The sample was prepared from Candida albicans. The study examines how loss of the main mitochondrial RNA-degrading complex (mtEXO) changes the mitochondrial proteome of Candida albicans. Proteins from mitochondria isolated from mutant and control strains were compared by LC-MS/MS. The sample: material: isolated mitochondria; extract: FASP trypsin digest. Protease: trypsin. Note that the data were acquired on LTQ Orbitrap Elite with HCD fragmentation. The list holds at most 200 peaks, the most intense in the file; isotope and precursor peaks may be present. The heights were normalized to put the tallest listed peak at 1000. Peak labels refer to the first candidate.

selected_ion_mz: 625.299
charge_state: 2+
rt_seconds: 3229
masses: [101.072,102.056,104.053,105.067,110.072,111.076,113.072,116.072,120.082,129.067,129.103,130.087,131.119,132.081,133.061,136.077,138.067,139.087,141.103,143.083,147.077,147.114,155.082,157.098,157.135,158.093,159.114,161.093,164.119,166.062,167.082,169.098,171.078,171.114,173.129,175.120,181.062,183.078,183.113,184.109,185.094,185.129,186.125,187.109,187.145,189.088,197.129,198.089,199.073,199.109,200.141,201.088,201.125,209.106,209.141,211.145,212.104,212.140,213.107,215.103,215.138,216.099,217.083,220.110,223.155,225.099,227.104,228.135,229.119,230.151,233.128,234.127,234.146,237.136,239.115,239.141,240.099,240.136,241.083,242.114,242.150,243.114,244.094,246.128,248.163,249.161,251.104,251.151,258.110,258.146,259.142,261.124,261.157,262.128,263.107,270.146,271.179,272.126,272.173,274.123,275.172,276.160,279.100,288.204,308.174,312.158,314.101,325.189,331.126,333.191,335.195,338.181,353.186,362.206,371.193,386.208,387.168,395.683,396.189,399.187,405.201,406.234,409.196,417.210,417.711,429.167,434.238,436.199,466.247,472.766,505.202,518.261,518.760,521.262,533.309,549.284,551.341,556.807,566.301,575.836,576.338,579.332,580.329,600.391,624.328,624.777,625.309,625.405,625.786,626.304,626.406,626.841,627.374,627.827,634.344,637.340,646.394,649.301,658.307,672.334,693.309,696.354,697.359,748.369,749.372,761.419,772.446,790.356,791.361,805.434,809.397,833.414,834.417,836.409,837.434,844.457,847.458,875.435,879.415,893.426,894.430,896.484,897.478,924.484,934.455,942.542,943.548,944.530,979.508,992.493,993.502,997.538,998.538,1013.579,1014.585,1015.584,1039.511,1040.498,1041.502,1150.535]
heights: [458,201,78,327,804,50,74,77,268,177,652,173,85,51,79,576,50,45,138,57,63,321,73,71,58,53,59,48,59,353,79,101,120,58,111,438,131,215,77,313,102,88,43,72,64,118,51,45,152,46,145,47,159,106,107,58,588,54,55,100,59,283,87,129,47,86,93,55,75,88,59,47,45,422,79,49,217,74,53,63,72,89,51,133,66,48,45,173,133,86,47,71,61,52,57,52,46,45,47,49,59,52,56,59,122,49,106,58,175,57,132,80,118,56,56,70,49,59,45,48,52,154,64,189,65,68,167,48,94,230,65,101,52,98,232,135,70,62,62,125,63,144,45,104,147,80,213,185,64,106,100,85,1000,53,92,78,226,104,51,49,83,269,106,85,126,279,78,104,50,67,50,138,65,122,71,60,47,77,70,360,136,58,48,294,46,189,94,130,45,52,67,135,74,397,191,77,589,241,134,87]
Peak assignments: {"101.072": "immonium Q", "102.056": "a1", "104.053": "immonium M", "129.103": "y1-18", "130.087": "y1-17", "147.114": "y1", "240.099": "b2-18", "241.083": "b2-17", "258.110": "b2", "258.146": "y2-17", "275.172": "y2", "353.186": "b3-18", "371.193": "b3", "386.208": "y3-18", "518.261": "y4", "649.301": "y5", "748.369": "y6", "879.415": "y7", "992.493": "y8"}
Candidate: EQLMVMNEQK, probability 90%
Modified residues: none
Molecular formula: C51H88N14O18S2
Share of listed intensity explained: 12%
Measured neutral mass: 1248.583 Da